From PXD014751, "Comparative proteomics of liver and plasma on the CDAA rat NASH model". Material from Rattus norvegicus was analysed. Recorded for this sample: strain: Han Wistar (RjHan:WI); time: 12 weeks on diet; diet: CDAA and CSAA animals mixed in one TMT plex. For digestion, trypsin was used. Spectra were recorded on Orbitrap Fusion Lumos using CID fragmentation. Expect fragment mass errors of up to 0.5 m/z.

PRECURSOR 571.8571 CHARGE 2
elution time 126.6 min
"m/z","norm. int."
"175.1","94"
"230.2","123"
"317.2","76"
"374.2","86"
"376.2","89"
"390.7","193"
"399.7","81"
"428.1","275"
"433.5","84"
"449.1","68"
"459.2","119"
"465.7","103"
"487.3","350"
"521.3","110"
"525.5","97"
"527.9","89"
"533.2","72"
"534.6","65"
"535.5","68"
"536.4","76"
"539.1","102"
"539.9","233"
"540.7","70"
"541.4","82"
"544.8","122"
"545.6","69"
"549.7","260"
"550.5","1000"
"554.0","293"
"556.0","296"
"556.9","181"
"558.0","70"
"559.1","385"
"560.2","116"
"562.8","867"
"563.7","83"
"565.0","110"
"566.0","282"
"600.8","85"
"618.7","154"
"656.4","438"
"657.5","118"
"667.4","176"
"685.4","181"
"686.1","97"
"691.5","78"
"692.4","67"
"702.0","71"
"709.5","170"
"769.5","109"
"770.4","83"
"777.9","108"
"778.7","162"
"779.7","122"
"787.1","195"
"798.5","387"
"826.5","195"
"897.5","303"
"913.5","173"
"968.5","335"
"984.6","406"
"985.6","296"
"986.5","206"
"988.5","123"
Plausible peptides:
#1 [TMT6plex]-SGLPTLVAR 0.99
Modifications: a TMT 6/10/11-plex tag on the N-terminus
Monoisotopic mass: 1141.7022 Da
Error: -2.2 ppm
Protein: Peroxisomal acyl-coenzyme A oxidase 2 (Acox2, P97562)
Residues: 421-429
Organism: Rattus norvegicus
Observed mass: 1141.700 Da
Peptide ends: one end was not made by the enzyme
Order not fixed by the main ion series: P4-T5
Fragment annotation:
ion	m/z
y1	175.1
b1	317.2
b2	374.2
a3	459.2
b3	487.3
prec-H2O 2+	562.8
y6	656.4
y6 M+1	657.5
b5-H2O	667.4
b5	685.4
y7	769.5
b6	798.5
y8	826.5
b7	897.5
b8	968.5